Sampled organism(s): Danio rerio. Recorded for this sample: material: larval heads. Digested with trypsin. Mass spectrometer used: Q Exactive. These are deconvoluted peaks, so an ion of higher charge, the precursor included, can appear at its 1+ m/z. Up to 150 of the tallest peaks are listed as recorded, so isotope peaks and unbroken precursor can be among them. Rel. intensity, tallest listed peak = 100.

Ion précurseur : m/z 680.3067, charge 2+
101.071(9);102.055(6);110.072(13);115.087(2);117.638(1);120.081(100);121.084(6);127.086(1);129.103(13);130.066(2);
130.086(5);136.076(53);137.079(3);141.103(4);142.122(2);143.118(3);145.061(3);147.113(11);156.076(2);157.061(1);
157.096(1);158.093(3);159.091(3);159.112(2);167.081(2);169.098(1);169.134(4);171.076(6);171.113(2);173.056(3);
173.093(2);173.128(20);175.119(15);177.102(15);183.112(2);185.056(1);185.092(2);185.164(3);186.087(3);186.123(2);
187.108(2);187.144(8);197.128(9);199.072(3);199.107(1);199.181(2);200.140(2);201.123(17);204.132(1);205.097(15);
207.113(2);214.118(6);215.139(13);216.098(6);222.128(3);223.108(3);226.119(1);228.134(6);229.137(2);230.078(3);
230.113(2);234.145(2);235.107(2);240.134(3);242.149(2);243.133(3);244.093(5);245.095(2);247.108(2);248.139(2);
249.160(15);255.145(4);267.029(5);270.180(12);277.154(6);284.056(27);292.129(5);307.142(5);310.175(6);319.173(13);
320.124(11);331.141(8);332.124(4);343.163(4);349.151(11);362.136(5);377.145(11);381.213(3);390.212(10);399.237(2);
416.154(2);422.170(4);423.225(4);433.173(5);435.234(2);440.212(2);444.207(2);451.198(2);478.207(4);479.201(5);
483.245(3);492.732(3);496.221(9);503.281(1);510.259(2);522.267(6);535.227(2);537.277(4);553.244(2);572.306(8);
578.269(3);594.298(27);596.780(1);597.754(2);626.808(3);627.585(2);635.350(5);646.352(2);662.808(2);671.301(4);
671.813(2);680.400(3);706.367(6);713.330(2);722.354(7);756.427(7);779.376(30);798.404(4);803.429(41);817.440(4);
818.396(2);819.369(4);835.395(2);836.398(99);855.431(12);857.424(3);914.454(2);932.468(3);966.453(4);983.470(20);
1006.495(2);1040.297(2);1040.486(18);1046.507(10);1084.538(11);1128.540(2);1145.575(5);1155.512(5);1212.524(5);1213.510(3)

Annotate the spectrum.
175.119 (y1), 319.173 (y3), 390.212 (y4), 537.277 (y5), 594.298 (y6), 722.354 (y7), 779.376 (y8), 836.398 (y9), 983.470 (y10), 1040.486 (y11), 1155.512 (y12), 578.269 (y12(2+)), 1212.524 (y13), 205.097 (b2), 320.124 (b3), 377.145 (b4), 158.093 (y1-NH3), 818.396 (y9-H2O), 819.369 (y9-NH3), 966.453 (y10-NH3), 177.102 (a2), 292.129 (a3), 349.151 (a4), 671.301 (p-H2O(2+)), 145.061 (internal GS), 173.056 (internal GN[Deamidated]), 186.087 (internal GQ), 216.098 (internal AGS), 230.078 (internal GN[Deamidated]G), 101.071 (immonium Q), 120.081 (immonium F), 121.084 (immonium F isotope)

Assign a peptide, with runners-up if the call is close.
- FGN[Deamidated]GFGGQGFAGSR | 0.99

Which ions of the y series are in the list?
y1, y3, y4, y5, y6, y7, y8, y9, y10, y11, y12 and y13.

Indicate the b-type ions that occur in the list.
b2, b3 and b4.

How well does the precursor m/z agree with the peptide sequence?
Against the calculated m/z of 680.3075, the error is -1.1 ppm.

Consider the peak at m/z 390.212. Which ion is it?
The peak at m/z 390.212 is assigned to y4, which represents the last 4 residues (AGSR), charge 1+.